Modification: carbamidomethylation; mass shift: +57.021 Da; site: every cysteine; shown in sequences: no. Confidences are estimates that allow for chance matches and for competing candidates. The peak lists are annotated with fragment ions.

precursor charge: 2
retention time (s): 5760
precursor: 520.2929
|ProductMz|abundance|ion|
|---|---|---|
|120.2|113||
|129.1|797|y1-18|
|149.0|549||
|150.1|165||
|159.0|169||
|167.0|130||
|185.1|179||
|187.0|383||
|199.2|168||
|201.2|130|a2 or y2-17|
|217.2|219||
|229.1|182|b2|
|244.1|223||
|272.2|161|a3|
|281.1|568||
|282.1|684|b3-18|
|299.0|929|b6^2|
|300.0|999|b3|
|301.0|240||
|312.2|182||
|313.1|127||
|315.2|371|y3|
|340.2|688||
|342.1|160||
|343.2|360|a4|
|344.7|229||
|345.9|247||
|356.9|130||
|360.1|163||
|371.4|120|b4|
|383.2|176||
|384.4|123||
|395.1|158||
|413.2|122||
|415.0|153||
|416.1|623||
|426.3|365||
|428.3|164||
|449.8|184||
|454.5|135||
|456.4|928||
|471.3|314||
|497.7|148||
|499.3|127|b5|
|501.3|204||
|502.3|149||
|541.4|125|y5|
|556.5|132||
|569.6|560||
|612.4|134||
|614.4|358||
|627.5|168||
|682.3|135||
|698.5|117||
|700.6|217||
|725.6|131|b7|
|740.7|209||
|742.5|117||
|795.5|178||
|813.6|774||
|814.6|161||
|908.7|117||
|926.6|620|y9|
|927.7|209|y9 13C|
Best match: LDAAKPEPAK - 98%
Modifications: none
Elemental formula: C46H78N12O15
Theoretical neutral mass: 1038.5710 Da
Bonds covered: 7 of 9
Precursor neutral mass: 1038.571 Da
Order not shown by the fragments: P8-K10

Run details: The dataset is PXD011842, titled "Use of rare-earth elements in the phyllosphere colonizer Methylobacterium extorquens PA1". Organism: Methylorubrum extorquens PA1. The sample: strain: PA1; material: bacterial cells. Peptides were produced with trypsin as the protease. MS2 spectra: HCD, acquired on Orbitrap Fusion. Fragments were measured at unit resolution, so match them within 0.5 m/z.